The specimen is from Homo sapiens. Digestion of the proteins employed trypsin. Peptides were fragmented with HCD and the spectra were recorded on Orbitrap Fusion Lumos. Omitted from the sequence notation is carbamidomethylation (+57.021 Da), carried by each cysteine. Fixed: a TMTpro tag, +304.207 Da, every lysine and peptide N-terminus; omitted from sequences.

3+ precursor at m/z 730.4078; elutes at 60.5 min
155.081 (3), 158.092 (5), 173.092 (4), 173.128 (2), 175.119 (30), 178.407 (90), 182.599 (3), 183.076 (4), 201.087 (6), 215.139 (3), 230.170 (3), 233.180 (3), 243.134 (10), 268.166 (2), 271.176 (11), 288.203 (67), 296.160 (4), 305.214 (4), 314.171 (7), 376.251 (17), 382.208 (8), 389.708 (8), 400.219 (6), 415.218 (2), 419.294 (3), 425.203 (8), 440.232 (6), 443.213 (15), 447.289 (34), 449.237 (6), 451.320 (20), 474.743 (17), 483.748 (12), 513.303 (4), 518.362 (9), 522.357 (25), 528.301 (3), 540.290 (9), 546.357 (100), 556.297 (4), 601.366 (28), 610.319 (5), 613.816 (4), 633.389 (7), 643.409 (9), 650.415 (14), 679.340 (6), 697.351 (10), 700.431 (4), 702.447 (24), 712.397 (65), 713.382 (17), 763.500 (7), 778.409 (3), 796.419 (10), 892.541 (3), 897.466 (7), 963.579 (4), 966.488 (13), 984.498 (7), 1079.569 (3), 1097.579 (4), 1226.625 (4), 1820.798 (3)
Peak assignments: 451.320: y1 +K, 522.357: y2 +A, 650.415: y3 +Q, 763.500: y4 +L, 892.541: y5 +E, 963.579: y6 +A, 610.319: b3 +SSM, 697.351: b4 +S, 796.419: b5 +V, 897.466: b6 +T, 984.498: b7 +S, 1097.579: b8 +L, 1226.625: b9 +E, 633.389: y3-NH3, 679.340: b4-H2O, 778.409: b5-H2O, 966.488: b7-H2O, 1079.569: b8-H2O, 305.214: tag ion
Peptide matches: {"SSMSVTSLEAELQAK": "99%"}
Mods: only the fixed ones
Chemical formula: C81[13C]14H163N19[15N]4O32S
Mass error: +5.0 ppm
Intensity explained: 19%
Cleavages seen: 12 of 14
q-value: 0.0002
From protein: Sideroflexin-1 (SFXN1, Q9H9B4)
Species: Homo sapiens
Observed mass: 2188.202 Da